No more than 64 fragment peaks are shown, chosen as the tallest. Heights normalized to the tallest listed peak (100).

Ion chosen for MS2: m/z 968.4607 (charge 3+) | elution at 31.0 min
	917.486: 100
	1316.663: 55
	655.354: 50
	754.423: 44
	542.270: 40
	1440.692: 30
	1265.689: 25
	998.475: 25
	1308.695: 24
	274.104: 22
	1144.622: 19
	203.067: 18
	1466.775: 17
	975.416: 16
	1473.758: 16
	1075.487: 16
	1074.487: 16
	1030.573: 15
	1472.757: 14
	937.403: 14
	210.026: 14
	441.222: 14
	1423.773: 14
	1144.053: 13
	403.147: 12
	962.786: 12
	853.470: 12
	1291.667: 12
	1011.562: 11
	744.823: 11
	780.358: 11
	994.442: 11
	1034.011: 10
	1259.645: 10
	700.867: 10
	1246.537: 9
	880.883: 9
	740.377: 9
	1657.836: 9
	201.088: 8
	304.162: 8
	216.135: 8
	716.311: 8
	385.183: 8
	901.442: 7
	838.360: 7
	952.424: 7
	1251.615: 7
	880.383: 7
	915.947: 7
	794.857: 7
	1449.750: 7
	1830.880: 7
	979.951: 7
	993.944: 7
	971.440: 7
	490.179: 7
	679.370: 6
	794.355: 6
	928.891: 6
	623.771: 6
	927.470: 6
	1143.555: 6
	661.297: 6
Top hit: SDAESKGYHVGDGQGVGDNIYVITHER
Posterior probability: 0.99
Explained intensity: 68%
Cleavages seen: 21 of 26
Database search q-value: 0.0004
Organism: Candidatus Nitrospira
Neutral mass: 2902.360 Da
Matched peaks: 201.088 (internal AE) | 203.067 (b2) | 216.135 (internal SK) | 274.104 (b3) | 304.162 (y2) | 403.147 (b4) | 441.222 (y3) | 490.179 (b5) | 542.270 (y4) | 623.771 (b12^2) | 655.354 (y5) | 716.311 (b14^2) | 744.823 (b15^2) | 754.423 (y6) | 794.355 (b16^2) | 794.857 (b16^2+i) | 838.360 (b8) | 880.383 (b18^2) | 880.883 (b18^2+i) | 917.486 (y7) | 928.891 (b19-NH3^2) | 937.403 (b19^2) | 962.786 (parent-NH3^3) | 975.416 (b9) | 993.944 (b20^2) | 994.442 (b20^2+i) | 1030.573 (y8) | 1074.487 (b10) | 1075.487 (b21^2) | 1143.555 (y21^2) | 1144.053 (y21^2+i) | 1144.622 (y9) | 1246.537 (b12) | 1259.645 (y10) | 1316.663 (y11) | 1472.757 (y13) | 1473.758 (y13+i) | 1657.836 (y15)

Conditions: The material is from Candidatus Nitrospira inopinata. Proteins were subjected to digestion with trypsin. Peptides were fragmented with HCD and the spectra were recorded on Q Exactive HF.